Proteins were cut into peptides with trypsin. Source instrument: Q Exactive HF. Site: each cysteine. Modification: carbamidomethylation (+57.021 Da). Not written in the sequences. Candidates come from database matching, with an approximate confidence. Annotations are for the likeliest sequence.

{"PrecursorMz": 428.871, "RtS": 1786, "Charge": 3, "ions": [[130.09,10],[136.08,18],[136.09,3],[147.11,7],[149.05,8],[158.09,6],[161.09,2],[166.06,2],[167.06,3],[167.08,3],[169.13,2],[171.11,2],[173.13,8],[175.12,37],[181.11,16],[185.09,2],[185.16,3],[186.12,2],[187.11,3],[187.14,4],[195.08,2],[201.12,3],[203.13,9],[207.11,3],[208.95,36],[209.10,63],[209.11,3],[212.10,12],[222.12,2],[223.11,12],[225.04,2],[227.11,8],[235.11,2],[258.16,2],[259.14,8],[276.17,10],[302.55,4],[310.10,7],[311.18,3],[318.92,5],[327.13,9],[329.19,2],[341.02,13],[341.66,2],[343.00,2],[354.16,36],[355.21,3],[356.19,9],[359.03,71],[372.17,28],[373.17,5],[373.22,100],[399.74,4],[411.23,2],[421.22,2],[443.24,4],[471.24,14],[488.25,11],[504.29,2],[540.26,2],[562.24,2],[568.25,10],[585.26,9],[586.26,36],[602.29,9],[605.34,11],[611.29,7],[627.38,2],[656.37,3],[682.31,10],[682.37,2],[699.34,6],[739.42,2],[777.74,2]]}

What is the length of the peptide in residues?
Length: 11 residues.

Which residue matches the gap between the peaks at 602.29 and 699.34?
The peaks are 97.05 apart, matching proline (P) with residue mass 97.05.

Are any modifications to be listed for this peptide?
Negative.

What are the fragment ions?
- 175.12: y1 +R
- 276.17: y2 +T
- 373.22: y3 +P
- 187.11: y3^2
- 488.25: y4 +D
- 602.29: y5 +N
- 699.34: y6 +P
- 209.10: b2 +HA
- 372.17: b3 +Y
- 471.24: b4 +V
- 586.26: b5 +D
- 158.09: y1-NH3
- 258.16: y2-H2O
- 259.14: y2-NH3
- 355.21: y3-H2O
- 356.19: y3-NH3
- 585.26: y5-NH3
- 682.31: y6-NH3
- 341.66: y6-NH3^2
- 354.16: b3-H2O
- 568.25: b5-H2O
- 181.11: a2
- 443.24: a4
- 207.11: int(AY-CO)
- 212.10: int(PN)
- 235.11: int(AY)
- 327.13: int(DPN)
- 136.08: imm. Y

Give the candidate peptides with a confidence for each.
HAYVDPNDPTR
Confidence: very high, 99%

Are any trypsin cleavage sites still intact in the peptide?
No, none.

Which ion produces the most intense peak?
m/z: 373.22 | Ion: y3 | Description: the last 3 residues (PTR), charge 1+